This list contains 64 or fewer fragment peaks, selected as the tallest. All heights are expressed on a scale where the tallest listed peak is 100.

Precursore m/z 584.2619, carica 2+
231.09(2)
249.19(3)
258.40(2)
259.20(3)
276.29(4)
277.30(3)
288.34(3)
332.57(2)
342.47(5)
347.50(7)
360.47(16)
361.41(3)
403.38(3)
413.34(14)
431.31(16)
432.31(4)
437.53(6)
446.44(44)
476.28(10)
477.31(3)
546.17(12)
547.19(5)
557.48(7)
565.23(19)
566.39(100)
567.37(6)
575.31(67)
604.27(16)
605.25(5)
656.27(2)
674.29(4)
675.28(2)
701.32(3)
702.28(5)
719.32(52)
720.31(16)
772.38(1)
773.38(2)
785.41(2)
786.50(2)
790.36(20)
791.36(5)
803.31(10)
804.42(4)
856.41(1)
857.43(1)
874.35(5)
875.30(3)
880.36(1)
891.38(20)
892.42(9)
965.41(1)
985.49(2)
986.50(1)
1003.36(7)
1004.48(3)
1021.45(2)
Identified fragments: 276.29 = y2, 476.28 = y4, 604.27 = y5, 719.32 = y6, 360.47 = y6^2+, 790.36 = y7, 891.38 = y8, 446.44 = y8^2+, 892.42 = b8, 701.32 = y6-H2O, 702.28 = y6-NH3, 772.38 = y7-H2O, 431.31 = b4-H2O, 546.17 = b5-H2O, 674.29 = b6-H2O, 803.31 = b7-H2O, 1003.36 = b9-H2O, 249.19 = a2, 575.31 = precursor-H2O^2+, 432.31 = b4-H2O 13C, 477.31 = y4 13C, 547.19 = b5-H2O 13C, 605.25 = y5 13C, 720.31 = y6 13C, 791.36 = y7 13C
Rank 1: EFTADQEAEK
P(correct): 0.99
Next best: -
PTMs: none
Elemental formula: C49H74N12O21
Precursor mass error: +0.1 ppm
Protein match: ABC transporter (sll0759, Q55619)
Location: 243-252
Measured neutral mass: 1166.509 Da
Residues whose order the peaks leave open: E1-F2, E7-A8, E9-K10

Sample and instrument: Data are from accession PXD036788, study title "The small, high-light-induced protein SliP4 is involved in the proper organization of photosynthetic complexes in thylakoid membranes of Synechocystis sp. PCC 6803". The sample was obtained from Synechocystis sp. PCC 6803. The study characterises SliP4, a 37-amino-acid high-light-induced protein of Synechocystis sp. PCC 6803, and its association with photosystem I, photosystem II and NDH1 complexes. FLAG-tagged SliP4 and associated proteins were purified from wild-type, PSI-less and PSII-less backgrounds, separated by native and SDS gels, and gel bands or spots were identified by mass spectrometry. The enzyme used for digestion was trypsin. MS used: LTQ Orbitrap Velos. Expect fragment mass errors of up to 0.5 m/z.